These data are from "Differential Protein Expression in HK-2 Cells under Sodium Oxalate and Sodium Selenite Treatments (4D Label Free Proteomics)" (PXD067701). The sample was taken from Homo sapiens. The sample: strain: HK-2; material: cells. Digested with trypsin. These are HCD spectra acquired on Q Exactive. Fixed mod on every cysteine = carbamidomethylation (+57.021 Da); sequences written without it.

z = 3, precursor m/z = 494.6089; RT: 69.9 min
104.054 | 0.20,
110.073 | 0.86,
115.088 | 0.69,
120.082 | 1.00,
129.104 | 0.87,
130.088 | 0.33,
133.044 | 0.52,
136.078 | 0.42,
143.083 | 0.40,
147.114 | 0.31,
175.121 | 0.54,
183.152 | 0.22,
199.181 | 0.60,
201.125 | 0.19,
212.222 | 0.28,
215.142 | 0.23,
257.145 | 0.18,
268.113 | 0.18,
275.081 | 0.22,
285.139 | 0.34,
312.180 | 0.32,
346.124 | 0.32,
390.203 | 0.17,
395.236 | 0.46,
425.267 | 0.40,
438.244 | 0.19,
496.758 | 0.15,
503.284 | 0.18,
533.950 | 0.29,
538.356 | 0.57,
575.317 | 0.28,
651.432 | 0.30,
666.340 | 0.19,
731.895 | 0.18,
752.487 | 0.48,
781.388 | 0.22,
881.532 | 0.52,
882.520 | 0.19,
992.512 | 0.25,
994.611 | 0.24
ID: AACNALETLLIHR
Confidence in the match: almost certain, 99%
PTMs: only the fixed ones; Molecular formula: C63H108N20O19S; Calculated mass: 1480.7820 Da; Mass error: +15.4 ppm; Explained intensity: 43%; Cleavages seen: 9 of 12; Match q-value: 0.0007; Protein match: Delta-1-pyrroline-5-carboxylate synthase (ALDH18A1, P54886); Protein's organism: Homo sapiens
Ions assigned:
110.07 immonium H
115.09 a2
538.36 y4
175.12 y1
881.53 y7
133.04 immonium C(cam)
752.49 y6
143.08 b2
425.27 y3
346.12 internal ACN
312.18 y2
651.43 y5
994.61 y8